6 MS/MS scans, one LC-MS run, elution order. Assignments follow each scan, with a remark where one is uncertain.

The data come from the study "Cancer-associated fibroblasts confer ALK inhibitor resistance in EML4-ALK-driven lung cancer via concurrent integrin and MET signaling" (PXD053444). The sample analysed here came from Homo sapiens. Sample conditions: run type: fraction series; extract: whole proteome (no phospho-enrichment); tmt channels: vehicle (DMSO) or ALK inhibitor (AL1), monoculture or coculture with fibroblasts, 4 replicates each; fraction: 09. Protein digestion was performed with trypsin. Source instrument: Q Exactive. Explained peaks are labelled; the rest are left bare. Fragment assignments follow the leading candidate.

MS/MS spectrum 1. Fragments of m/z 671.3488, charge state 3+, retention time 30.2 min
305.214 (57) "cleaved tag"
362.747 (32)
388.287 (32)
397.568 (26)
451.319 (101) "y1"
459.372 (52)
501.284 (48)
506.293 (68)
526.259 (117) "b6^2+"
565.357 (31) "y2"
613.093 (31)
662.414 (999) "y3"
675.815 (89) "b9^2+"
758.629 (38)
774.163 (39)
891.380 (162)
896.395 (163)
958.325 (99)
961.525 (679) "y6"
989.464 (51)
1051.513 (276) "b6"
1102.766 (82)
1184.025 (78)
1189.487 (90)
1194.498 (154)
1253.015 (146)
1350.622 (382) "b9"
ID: (+304.21)-C(+57.02)VRESDPSDPNK(+304.21) - 0.85 or anything else - 0.15
Modifications: a TMTpro tag on the N-terminus, carbamidomethylation on C1 and a TMTpro tag on K12; Chemical formula: C71[13C]14H140N20[15N]4O29S; Explained intensity: 66%; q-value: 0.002

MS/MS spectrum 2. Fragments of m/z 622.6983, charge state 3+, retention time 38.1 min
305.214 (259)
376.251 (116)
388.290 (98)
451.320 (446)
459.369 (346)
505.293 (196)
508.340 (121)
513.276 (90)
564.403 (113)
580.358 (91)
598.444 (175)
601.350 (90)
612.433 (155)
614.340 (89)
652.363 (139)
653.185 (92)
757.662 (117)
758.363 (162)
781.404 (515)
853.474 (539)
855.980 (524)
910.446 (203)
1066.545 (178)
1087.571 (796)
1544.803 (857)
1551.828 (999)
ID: no confident match

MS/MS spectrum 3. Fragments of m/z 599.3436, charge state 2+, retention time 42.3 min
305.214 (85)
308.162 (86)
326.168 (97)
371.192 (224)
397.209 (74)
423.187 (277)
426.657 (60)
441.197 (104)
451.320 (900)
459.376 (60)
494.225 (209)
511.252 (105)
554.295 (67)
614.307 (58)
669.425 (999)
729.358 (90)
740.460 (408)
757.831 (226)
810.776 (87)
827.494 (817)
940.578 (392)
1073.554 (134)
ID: none found

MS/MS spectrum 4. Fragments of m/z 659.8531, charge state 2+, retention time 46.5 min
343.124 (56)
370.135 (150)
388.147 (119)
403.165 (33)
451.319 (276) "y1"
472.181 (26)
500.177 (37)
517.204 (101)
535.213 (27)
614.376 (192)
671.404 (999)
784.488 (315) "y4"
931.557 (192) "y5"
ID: (+42.01)-MDVFSFVK(+304.21) - 0.65 or anything else - 0.35

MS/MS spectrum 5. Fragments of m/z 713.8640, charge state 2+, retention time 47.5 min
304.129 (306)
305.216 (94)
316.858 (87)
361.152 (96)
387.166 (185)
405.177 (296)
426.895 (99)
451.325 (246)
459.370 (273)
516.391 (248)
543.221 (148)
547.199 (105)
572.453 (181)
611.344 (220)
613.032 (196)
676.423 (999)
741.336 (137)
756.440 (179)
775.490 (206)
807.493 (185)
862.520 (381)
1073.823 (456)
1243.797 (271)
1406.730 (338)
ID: none found

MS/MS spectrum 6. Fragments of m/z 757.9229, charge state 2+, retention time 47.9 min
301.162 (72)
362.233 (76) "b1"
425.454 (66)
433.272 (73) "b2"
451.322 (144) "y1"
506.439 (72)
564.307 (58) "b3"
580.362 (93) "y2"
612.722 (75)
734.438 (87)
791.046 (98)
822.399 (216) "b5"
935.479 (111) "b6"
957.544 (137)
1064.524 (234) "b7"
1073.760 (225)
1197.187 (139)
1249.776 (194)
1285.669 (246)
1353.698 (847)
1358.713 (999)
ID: (+304.21)-GAMEELEK(+304.21) - 0.90
Modifications: a TMTpro tag on the N-terminus and a TMTpro tag on K8; Chemical formula: C53[13C]14H113N11[15N]4O21S; Explained intensity: 24%; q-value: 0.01